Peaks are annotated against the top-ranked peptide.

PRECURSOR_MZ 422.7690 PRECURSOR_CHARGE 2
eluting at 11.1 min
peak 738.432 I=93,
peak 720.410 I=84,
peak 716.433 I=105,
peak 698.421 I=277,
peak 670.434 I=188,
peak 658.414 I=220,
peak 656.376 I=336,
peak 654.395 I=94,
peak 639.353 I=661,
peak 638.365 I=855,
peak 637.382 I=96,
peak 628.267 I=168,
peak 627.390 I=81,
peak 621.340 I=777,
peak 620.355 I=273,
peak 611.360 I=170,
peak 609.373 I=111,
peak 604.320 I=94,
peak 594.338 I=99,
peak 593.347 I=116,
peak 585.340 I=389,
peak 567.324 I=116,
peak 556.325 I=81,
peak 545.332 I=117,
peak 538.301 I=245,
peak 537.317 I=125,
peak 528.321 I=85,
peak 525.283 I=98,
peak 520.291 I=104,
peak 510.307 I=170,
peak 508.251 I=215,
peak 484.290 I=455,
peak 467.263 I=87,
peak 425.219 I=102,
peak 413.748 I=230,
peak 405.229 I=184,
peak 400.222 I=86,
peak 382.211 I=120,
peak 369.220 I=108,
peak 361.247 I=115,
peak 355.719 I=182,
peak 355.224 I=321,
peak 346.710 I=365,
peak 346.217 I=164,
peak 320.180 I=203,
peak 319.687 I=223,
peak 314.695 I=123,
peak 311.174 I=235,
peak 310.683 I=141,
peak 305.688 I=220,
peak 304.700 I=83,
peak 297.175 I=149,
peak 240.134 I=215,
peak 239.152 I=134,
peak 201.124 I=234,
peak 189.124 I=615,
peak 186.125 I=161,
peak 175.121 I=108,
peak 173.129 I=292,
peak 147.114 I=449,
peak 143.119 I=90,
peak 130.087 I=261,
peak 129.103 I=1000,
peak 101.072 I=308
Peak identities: none made
Matches: no reliable match
Neutral mass: 843.523 Da

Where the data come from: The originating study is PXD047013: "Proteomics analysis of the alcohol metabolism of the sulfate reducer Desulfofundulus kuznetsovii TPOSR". The sample analysed here came from Desulfofundulus sp. TPOSR. Recorded for this sample: strain: TPOSR (DSM 110707); genome: GCF_011393055.1; material: cells; treatment: methanol (20 mM) as electron donor; time: mid-exponential phase. Proteins were cut into peptides with trypsin. Data were collected with HCD fragmentation on Orbitrap Exploris 480.